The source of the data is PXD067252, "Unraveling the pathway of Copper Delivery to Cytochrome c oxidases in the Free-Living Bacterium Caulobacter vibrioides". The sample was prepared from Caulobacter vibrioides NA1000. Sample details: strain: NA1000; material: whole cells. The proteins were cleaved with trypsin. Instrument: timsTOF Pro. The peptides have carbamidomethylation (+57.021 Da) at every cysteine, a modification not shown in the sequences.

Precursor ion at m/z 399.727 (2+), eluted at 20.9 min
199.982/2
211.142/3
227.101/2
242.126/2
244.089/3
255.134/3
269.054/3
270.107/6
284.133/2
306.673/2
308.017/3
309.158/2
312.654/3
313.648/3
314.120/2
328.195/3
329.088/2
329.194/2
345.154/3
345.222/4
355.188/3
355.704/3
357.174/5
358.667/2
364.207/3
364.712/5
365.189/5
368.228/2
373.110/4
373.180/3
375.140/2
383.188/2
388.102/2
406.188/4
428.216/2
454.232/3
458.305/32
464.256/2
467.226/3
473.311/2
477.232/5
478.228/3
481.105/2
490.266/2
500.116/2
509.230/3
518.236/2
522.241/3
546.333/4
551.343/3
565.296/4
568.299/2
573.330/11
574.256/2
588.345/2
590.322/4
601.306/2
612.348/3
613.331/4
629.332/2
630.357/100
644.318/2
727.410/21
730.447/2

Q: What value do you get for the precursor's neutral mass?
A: Take the m/z, subtract 1.00728, multiply what remains by 2, and you get 797.439 Da.

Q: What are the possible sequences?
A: APGDLAVR (99%)

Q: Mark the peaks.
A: 270.107 is int PGD, 306.673 is y6-H2O 2+, 328.195 is y3-NH3, 345.222 is y3, 357.174 is int GDLA, 364.207 is y7 2+, 383.188 is int PGDL, 454.232 is b5, 458.305 is y4, 573.330 is y5, 612.348 is y6-H2O, 613.331 is y6-NH3, 630.357 is y6, 727.410 is y7

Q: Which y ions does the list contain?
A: y3, y4, y5, y6 and y7.

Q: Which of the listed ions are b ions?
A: b5.

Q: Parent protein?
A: Tetratricopeptide repeat-containing 2OG-Fe(II) oxygenase (CCNA_02909, A0A0H3CAZ9), residues 203 to 210.

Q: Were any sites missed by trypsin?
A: There are none.